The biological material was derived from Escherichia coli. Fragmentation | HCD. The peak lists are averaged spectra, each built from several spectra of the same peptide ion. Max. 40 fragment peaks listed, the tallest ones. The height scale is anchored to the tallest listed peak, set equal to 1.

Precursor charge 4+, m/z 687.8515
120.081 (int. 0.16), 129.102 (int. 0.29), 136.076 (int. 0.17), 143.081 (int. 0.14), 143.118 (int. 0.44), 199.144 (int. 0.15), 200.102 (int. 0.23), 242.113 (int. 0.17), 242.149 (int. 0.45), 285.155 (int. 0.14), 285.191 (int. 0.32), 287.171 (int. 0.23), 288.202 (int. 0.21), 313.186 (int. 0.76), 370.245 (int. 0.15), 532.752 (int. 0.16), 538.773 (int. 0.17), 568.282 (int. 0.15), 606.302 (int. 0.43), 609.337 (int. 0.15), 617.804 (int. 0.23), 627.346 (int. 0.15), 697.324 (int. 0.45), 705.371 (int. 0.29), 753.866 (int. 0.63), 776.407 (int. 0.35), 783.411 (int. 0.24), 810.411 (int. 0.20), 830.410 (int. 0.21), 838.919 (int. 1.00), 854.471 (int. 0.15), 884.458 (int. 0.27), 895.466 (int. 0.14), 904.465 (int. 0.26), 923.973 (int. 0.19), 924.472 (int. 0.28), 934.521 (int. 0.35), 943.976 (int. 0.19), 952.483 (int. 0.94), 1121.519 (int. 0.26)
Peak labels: 606.302 y5, 705.371 y6, 776.407 y7, 904.465 y8, 532.752 y9 2+, 1121.519 y10, 617.804 y11 2+, 285.155 b4, 143.118 a2
Shortlist:
- IGGGDVAMDVASTLKVLGC(+57.02)QAVTC(+57.02)VAR [0.90]
Mods: carbamidomethylation on C19 and carbamidomethylation on C24; Calculated mass: 2747.3768 Da; Cleavages seen: 8 of 26; Source protein: NAD-dependent dihydropyrimidine dehydrogenase subunit PreT (preT, P76440); Position in protein: 259-285; Residues the ladder does not order: I1-G4, D5-V16, T23-R27